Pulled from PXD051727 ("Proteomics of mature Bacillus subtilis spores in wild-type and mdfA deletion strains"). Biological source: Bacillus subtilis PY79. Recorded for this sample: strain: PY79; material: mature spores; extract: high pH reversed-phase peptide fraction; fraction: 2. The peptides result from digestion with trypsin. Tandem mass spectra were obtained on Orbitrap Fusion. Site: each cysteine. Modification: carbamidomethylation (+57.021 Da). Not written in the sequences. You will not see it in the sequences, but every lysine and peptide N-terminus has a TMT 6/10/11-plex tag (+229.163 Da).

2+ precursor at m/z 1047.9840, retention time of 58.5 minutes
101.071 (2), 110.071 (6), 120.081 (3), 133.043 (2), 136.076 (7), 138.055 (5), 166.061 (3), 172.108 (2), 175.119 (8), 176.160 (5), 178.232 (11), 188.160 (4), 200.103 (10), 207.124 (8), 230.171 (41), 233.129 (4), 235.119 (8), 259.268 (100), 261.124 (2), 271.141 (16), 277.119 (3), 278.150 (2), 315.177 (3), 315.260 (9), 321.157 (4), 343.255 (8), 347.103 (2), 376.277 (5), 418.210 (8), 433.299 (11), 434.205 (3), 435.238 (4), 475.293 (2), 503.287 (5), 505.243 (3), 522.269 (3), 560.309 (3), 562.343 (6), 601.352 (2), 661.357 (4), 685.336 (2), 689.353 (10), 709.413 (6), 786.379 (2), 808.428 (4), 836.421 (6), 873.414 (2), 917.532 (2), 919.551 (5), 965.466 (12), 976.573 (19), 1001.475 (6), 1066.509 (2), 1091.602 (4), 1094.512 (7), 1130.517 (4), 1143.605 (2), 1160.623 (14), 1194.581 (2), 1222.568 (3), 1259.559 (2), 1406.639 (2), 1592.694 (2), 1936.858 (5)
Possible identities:
1) LCGEFEEQSTYSPYR - 0.50
2) ICGEFEEQSTYSPYR - 0.50
These differ only by I and L, which have the same mass.
Measured neutral mass: 2093.953 Da
Assignments for the leading candidate:
  230.171 tag ion
  965.466 b(6)
  689.353 b(4)
  315.260 a(1)
  175.119 y(1)
  343.255 b(1)
  418.210 y(3)-NH3
  136.076 immonium Y
  1094.512 b(7)
  836.421 b(5)
  1001.475 y(8)
  503.287 b(2)
  661.357 a(4)
  808.428 a(5)
  1130.517 y(9)
  435.238 y(3)
  321.157 y(2)-NH3
  1222.568 b(8)
  522.269 y(4)
  505.243 y(4)-NH3
  120.081 immonium F
  560.309 b(3)
  685.336 y(5)
  786.379 y(6)
  1406.639 y(11)
  347.103 internal-CGE
  873.414 y(7)
  475.293 a(2)
  1592.694 y(13)
  1259.559 y(10)
  1066.509 a(7)
  133.043 immonium C(cam)
  101.071 immonium Q